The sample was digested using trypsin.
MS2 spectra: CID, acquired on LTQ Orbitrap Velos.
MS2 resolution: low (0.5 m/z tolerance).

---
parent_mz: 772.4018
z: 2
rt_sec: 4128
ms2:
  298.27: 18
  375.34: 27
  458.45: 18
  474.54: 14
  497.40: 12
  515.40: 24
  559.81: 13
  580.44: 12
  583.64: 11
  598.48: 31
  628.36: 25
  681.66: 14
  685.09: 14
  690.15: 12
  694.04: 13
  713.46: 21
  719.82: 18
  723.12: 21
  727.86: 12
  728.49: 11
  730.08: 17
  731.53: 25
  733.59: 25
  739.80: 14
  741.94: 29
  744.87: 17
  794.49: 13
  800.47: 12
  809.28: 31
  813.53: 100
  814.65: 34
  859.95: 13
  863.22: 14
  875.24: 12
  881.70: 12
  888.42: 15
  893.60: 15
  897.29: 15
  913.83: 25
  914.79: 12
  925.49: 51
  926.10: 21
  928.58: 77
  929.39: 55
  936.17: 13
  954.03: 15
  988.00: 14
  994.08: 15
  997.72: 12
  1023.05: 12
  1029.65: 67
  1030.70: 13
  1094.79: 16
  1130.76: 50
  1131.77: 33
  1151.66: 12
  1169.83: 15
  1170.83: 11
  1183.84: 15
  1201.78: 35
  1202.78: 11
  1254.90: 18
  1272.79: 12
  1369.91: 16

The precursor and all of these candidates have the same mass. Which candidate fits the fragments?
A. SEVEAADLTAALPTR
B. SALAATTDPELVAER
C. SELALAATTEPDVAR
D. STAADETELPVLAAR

B, i.e. SALAATTDPELVAER. Matches (b and y ions) = 3 for A, 13 for B, 5 for C and 3 for D.

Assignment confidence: 99%
Peak assignments: y_3 (375.34), b_6-H2O (497.40), b_6 (515.40), b_7-H2O (598.48), b_8-H2O (713.46), b_8 (731.53), y_7 (813.53), y_7 M+1 (814.65), y_8 (928.58), y_8 M+1 (929.39), y_9 (1029.65), y_9 M+1 (1030.70), y_10 (1130.76), y_10 M+1 (1131.77), b_12-H2O (1151.66), b_12 (1169.83), b_12 M+1 (1170.83), y_11 (1201.78), y_11 M+1 (1202.78), y_12 (1272.79), b_14 (1369.91)